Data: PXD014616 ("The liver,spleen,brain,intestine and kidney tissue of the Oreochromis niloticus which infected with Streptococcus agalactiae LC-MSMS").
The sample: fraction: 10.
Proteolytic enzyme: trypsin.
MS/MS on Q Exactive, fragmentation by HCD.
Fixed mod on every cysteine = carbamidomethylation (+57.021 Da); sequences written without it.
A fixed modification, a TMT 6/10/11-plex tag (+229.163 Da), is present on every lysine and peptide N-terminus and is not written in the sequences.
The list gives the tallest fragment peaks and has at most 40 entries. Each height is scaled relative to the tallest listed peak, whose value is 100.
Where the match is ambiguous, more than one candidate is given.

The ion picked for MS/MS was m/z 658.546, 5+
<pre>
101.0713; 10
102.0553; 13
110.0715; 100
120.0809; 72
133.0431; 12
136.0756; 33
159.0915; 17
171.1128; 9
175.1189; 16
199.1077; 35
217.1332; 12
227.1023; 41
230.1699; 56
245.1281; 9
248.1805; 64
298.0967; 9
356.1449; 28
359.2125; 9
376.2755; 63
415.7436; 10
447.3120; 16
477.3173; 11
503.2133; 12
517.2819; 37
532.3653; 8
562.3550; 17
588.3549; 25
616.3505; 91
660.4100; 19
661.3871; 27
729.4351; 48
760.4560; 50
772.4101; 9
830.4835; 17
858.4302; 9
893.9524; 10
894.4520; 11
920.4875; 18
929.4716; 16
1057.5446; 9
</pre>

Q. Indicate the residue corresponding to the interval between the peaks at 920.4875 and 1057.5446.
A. The gap equals 137.0571 and corresponds to histidine (H), which has a residue mass of 137.0589.

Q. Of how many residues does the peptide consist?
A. Number of residues: 25.

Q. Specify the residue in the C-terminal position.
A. K (lysine).

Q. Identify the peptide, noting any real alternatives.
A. ETGVLTPEEFVAAGDHLVHHCPTWK
Certainty: 0.99
Close rivals: none

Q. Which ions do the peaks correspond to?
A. {"y1": 376.2755, "y2": 562.3550, "y4": 760.4560, "y5": 920.4875, "y6": 1057.5446, "y10++": 772.4101, "y12++": 858.4302, "y13++": 893.9524, "y14++": 929.4716, "b1": 359.2125, "b3": 517.2819, "b4": 616.3505, "b5": 729.4351, "b6": 830.4835, "a4": 588.3549, "VA internal": 171.1128, "TP internal": 199.1077, "PE internal": 227.1023, "HC internal": 298.0967, "PEE internal": 356.1449, "PEEF internal": 503.2133, "immonium E": 102.0553, "immonium H": 110.0715, "immonium F": 120.0809, "immonium C(cam)": 133.0431, "immonium W": 159.0915, "intact tag": 230.1699, "y13++ isotope": 894.4520}